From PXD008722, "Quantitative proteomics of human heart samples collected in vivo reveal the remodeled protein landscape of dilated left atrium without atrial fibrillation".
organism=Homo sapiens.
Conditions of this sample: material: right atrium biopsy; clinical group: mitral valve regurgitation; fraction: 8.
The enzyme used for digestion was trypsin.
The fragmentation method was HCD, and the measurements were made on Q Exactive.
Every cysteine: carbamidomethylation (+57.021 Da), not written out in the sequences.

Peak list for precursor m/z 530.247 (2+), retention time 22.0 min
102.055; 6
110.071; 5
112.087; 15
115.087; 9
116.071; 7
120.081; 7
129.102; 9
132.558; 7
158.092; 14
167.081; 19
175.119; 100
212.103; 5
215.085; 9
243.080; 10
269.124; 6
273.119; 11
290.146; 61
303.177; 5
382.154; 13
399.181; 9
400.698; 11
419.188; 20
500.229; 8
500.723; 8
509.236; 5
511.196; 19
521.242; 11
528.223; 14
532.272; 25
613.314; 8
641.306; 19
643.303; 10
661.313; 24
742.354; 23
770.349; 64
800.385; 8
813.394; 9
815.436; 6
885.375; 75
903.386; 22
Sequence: (-17.03)-QMRELEDR
Certainty: 99%
Modifications: cyclisation to pyroglutamate on the N-terminus
Molecular formula: C42H70N14O16S
Matched intensity: 82%
Cleavages seen: 6 of 7
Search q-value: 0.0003
Organism: Homo sapiens
Precursor neutral mass: 1058.479 Da
Fragment assignments:
102.055; 6 imm(E)
110.071; 5 ?
112.087; 15 imm(R-NH3)
115.087; 9 ?
116.071; 7 ?
120.081; 7 ?
129.102; 9 ?
132.558; 7 ?
158.092; 14 y(1)-NH3
167.081; 19 ?
175.119; 100 y(1)
212.103; 5 ?
215.085; 9 a(2)
243.080; 10 b(2)
269.124; 6 ?
273.119; 11 y(2)-NH3
290.146; 61 y(2)
303.177; 5 ?
382.154; 13 b(3)-NH3
399.181; 9 b(3)
400.698; 11 y(6)-NH3 2+
419.188; 20 y(3)
500.229; 8 a(4)
500.723; 8 ?
509.236; 5 ?
511.196; 19 b(4)-NH3
521.242; 11 precursor-H2O 2+
528.223; 14 b(4)
532.272; 25 y(4)
613.314; 8 a(5)
641.306; 19 b(5)
643.303; 10 y(5)-H2O
661.313; 24 y(5)
742.354; 23 a(6)
770.349; 64 b(6)
800.385; 8 y(6)-NH3
813.394; 9 ?
815.436; 6 ?
885.375; 75 b(7)
903.386; 22 ?